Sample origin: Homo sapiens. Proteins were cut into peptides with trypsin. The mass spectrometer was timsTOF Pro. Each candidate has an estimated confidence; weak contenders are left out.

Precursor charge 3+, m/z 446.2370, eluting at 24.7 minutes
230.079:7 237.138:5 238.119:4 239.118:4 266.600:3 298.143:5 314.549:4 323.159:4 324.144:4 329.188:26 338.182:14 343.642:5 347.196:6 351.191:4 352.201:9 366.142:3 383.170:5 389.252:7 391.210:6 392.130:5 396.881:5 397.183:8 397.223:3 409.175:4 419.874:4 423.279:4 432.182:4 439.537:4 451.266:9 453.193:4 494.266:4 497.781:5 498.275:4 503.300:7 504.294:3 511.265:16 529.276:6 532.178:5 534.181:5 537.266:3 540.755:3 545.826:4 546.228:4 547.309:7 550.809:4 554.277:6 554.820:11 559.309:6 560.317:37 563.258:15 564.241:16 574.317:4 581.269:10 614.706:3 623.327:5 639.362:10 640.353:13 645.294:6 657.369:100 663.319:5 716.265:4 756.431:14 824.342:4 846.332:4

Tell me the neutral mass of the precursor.
Neutral mass: 1335.689 Da; formula: (m/z − 1.00728) × 3.

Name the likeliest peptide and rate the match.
{"DNITHVPGGGNKK": 0.99}

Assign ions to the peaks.
b2 at 230.08 | y7^2 at 329.19 | internal-THV at 338.18 | internal-ITH at 352.20 | internal-PGGGN at 383.17 | y3 at 389.25 | internal-HVPG at 391.21 | internal-ITHV at 451.27 | y10^2 at 497.78 | y5 at 503.30 | internal-PGGGNK at 511.27 | y6 at 560.32 | b5-H2O at 563.26 | b5-NH3 at 564.24 | b5 at 581.27 | y7-NH3 at 640.35 | y7 at 657.37 | b6-NH3 at 663.32 | y8 at 756.43